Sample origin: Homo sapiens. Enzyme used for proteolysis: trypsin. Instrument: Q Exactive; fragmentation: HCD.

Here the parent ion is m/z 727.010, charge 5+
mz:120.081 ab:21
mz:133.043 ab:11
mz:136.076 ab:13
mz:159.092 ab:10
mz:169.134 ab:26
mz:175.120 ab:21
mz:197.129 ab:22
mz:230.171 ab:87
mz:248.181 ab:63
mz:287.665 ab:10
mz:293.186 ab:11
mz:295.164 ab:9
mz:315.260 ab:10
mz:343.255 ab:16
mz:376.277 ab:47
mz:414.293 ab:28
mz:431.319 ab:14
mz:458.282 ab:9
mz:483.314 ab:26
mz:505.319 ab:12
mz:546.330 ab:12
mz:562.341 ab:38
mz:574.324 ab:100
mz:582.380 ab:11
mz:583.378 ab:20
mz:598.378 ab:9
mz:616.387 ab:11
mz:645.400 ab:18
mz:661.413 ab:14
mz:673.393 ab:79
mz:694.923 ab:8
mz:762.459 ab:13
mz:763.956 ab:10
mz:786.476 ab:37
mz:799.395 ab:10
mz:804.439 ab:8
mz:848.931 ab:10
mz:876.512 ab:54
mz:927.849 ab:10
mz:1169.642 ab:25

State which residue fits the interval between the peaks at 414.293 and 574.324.
Taking the difference yields 160.031, in agreement with cysteine (C) with carbamidomethylation, residue mass 160.031.

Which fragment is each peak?
574.324,b3+
230.171,whole tag
673.393,b4+
876.512,y11++
376.277,y1+
562.341,y3+
786.476,b5+
414.293,b2+
169.134,int(PV-CO)
1169.642,y8+
197.129,int(PV)
120.081,imm. F
583.378,int(PQK(tmt))
645.400,a4+
343.255,b1+
661.413,y4+
762.459,y5+
136.076,imm. Y
546.330,a3+
505.319,y2+
133.043,imm. C(cam)
315.260,a1+
763.956,y9++

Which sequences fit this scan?
1) (tmt)-IAC(cam)VLPVLM(ox)DGIQSHPQK(tmt)PFYTVGEK(tmt) 90%